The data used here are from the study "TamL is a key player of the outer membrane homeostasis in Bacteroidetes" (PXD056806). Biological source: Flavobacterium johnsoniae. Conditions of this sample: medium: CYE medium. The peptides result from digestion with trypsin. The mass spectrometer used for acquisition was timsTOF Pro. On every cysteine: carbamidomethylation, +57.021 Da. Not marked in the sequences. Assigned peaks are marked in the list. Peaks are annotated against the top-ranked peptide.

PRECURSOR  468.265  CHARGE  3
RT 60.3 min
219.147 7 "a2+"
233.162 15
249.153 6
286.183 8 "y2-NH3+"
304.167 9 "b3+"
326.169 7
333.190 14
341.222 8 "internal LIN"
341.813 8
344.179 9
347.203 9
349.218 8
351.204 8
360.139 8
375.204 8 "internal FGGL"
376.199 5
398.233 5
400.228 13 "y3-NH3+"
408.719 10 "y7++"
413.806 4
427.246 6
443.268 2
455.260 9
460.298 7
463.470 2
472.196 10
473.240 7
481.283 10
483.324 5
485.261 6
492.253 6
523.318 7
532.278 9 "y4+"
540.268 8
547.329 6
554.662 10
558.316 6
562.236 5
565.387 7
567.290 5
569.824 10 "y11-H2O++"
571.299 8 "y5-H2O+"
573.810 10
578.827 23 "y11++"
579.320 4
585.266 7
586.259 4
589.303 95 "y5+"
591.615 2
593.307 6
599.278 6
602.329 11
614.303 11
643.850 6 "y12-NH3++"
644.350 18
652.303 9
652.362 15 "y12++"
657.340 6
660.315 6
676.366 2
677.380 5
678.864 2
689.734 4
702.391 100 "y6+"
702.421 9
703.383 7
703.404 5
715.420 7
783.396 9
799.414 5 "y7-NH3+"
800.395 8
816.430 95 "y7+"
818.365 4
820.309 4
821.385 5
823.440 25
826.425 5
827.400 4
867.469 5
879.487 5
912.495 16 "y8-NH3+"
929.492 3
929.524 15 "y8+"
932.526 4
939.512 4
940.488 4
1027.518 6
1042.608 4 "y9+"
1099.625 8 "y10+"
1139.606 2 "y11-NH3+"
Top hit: VFGGLINLGDNKR, 99%
Mods: none | Monoisotopic mass: 1401.7728 Da | Intensity explained: 50% | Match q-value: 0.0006 | Protein match: Hypothetical lipoprotein (Fjoh_0823, A5FLQ8) | Species: Flavobacterium johnsoniae | Neutral mass: 1401.773 Da | Specificity: one end was not made by the enzyme | Order not shown by the fragments: D10-R13